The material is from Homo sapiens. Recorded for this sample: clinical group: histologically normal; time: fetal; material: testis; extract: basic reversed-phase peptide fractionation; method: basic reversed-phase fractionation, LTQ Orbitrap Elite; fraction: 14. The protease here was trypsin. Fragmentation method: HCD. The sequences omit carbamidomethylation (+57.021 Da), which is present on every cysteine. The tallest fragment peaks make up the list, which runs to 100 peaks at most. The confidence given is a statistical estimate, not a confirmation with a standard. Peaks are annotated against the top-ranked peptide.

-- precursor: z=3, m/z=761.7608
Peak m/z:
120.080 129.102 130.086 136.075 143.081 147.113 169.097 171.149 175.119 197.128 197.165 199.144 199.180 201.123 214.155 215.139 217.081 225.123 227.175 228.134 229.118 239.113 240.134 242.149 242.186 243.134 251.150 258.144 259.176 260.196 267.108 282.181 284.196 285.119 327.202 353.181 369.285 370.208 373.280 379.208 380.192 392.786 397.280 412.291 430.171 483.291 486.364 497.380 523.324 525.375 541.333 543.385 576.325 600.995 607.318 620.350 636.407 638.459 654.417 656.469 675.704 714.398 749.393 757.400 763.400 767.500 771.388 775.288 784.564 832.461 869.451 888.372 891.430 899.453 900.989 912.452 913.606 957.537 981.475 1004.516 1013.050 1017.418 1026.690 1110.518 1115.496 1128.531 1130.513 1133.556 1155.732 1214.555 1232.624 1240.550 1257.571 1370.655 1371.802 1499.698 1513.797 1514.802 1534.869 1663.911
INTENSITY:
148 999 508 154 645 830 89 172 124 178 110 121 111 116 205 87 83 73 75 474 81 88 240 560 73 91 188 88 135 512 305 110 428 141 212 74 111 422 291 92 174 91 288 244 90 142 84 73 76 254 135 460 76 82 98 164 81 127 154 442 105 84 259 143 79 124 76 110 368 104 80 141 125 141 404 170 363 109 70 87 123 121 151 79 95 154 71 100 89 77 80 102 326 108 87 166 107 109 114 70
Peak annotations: 129.102 is y1-H2O, 130.086 is y1-NH3, 136.075 is imm(Y), 143.081 is b1, 147.113 is y1, 199.180 is internal-IL-CO, 214.155 is a2, 215.139 is internal-EL-CO, 217.081 is internal-SE, 225.123 is internal-EL-H2O, 227.175 is internal-IL, 228.134 is internal-VQ, 239.113 is internal-HE-CO, 240.134 is internal-EK-H2O, 242.149 is b2, 242.186 is y2-H2O, 243.134 is internal-EL, 251.150 is internal-LH, 258.144 is internal-EK, 260.196 is y2, 267.108 is internal-HE, 284.196 is internal-LGI, 353.181 is b3-NH3, 370.208 is b3, 373.280 is y3, 379.208 is internal-QLH, 380.192 is internal-LHE, 392.786 is y7++, 397.280 is internal-LGIL, 412.291 is internal-KLGI, 430.171 is internal-HEY, 483.291 is b4, 486.364 is y4, 543.385 is y5, 620.350 is b5, 656.469 is y6, 714.398 is y18+++, 749.393 is b6, 784.564 is y7, 832.461 is y14++, 899.453 is b15++, 900.989 is y15++, 912.452 is b7, 913.606 is y8, 957.537 is y16++, 981.475 is b8-H2O, 1013.050 is y17-NH3++, 1026.690 is y9, 1110.518 is b9-H2O, 1128.531 is b9, 1155.732 is y10, 1240.550 is b10-NH3, 1257.571 is b10, 1370.655 is b11, 1371.802 is y12, 1499.698 is b12, 1534.869 is y13, 1663.911 is y14
Top candidate: [Carbamyl]-VVQLHEYSEELEKLGILIK
Assignment confidence: 99%
Other contenders: nothing close
Modified residues: carbamylation on the N-terminus; Chemical formula: C104H171N25O32; Calculated mass: 2282.2522 Da; Precursor error: +3.7 ppm; Source protein: Structural maintenance of chromosomes protein 1A (SMC1A, Q14683); Protein positions: 111-129; Species: Homo sapiens; Precursor neutral mass: 2282.261 Da; Order not fixed by the main ion series: S8-E9